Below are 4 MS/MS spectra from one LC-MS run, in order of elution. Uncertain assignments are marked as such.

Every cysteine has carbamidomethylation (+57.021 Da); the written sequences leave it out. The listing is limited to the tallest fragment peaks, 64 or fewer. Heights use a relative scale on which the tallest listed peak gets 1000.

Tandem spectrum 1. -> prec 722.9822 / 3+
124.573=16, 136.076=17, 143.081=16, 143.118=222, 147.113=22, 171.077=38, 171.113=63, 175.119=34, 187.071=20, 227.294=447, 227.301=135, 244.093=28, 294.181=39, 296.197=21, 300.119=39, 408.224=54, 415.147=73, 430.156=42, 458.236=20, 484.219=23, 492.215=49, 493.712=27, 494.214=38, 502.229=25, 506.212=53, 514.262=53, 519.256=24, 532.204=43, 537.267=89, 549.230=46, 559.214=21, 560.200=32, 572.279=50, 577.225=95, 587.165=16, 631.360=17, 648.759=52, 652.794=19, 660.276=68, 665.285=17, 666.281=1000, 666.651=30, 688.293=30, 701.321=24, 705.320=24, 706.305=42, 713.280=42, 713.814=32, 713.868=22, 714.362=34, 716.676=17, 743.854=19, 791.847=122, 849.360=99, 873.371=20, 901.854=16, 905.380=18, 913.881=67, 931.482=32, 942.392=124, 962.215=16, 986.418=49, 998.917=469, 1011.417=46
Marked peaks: y1 +R at 175.119; y4 +PGE at 458.236; y6 +GG at 572.279; y7 +E at 701.321; y9 +GD at 873.371; y10 +P(+15.99) at 986.418; y10²⁺ at 493.712; y15²⁺ at 791.847; y16²⁺ +D at 849.360; y17²⁺ +E at 913.881; y18²⁺ +G at 942.392; y19²⁺ +P(+15.99) at 998.917; y19³⁺ at 666.281; b2 +GI at 171.113; a2 at 143.118; int EGG at 244.093; int P(+15.99)GE at 300.119; int P(+15.99)GED at 415.147; immonium Y at 136.076
Candidate peptides:
* GIP(+15.99)GEDGYRGYP(+15.99)GDEGGPGER [90%]

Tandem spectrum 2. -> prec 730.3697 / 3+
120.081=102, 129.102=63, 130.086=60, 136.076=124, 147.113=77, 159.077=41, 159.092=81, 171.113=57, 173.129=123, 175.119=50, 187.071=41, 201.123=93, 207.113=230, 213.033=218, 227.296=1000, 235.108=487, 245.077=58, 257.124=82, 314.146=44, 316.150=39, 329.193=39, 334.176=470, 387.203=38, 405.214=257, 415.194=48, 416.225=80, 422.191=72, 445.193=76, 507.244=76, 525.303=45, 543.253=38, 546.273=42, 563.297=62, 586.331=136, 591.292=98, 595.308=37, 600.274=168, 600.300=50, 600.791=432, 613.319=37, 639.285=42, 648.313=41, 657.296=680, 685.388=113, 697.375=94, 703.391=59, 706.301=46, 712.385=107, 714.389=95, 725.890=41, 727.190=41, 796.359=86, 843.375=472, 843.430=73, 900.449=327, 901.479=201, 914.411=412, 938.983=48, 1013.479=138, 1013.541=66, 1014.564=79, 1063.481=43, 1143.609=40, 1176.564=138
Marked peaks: y1 +R at 175.119; y3 +GP at 329.193; y4 +S at 416.225; y6 +GI at 586.331; y7 +Q at 714.389; y8 +E at 843.430; y9 +G at 900.449; y10 +I at 1013.541; y14²⁺ at 697.375; y15²⁺ +G at 725.890; b3 +GAQ at 257.124; b4 +G at 314.146; b10 at 796.359; b13 +PP(+15.99)G at 1063.481; b14 +L at 1176.564
Candidate peptides:
* GAQGP(+15.99)AGP(+15.99)AGPP(+15.99)GLIGEQGISGPR [70%]
* another sequence or form [30%]

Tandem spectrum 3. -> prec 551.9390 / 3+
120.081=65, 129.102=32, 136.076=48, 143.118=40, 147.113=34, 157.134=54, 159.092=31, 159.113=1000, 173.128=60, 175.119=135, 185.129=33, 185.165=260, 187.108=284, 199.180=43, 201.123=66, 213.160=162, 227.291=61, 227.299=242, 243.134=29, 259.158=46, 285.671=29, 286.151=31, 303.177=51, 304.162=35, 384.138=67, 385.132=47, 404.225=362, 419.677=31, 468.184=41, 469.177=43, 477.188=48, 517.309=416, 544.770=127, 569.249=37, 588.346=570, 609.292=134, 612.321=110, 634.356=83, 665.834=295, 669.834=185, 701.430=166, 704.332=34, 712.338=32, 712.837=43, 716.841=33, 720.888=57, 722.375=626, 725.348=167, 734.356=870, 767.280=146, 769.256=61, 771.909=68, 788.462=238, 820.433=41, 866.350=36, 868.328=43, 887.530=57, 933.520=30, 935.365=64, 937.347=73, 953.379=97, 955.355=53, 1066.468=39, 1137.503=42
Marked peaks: y1 +R at 175.119; y2 +Q at 303.177; y3 +T at 404.225; y4 +L at 517.309; y4²⁺ at 259.158; y5 +A at 588.346; y6 +L at 701.430; y7 +S at 788.462; y8 +V at 887.530; y12²⁺ at 669.834; y13²⁺ +E at 734.356; b2 +SV at 187.108; b7 at 767.280; b8 +V at 866.350; b9 +S at 953.379; b10 +L at 1066.468; b11 +A at 1137.503; y2-NH3 at 286.151; y5-H2O²⁺ at 285.671; y13-H2O²⁺ at 725.348; b9-H2O at 935.365; a2 at 159.113; int LA-CO at 157.134; int SL-CO at 173.128; int LA at 185.129; int SL at 201.123
Candidate peptides:
* SVEDAQDVSLALTQR + a sodium ion in place of a proton (+21.982 Da) (site open) [90%]

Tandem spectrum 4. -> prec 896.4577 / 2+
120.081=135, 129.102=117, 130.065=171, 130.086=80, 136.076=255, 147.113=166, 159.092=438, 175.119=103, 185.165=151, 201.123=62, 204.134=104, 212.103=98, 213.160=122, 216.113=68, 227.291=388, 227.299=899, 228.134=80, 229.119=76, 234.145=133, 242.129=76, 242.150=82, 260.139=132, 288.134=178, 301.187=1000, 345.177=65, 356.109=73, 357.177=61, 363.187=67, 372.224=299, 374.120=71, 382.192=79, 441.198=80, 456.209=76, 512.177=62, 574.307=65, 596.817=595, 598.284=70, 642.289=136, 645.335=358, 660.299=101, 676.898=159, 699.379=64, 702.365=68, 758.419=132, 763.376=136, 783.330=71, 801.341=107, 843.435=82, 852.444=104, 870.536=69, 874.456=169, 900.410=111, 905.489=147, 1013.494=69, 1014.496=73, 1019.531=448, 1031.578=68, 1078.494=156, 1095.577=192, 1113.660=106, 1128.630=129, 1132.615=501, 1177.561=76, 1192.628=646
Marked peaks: y1 +K at 147.113; y2 +G at 204.134; y3 +P at 301.187; y4 +A at 372.224; y6 +SW at 645.335; y7 +I at 758.419; y8 +F at 905.489; y9 +N at 1019.531; y10 +I at 1132.615; b2 +WT at 288.134; b6 at 660.299; y1-H2O at 129.102; y1-NH3 at 130.086; b6-H2O at 642.289; a2 at 260.139; immonium F at 120.081; immonium W at 159.092
Candidate peptides:
* WTDGSIINFISWAPGK [99%]

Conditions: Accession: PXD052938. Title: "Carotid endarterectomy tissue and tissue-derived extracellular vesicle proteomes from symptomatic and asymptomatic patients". This sample is of Homo sapiens origin. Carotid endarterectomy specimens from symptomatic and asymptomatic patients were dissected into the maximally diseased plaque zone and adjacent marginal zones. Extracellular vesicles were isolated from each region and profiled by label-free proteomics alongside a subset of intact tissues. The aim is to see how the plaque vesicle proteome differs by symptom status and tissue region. Proteins were cut into peptides with trypsin. Instrument = Orbitrap Exploris 480; fragmentation = HCD.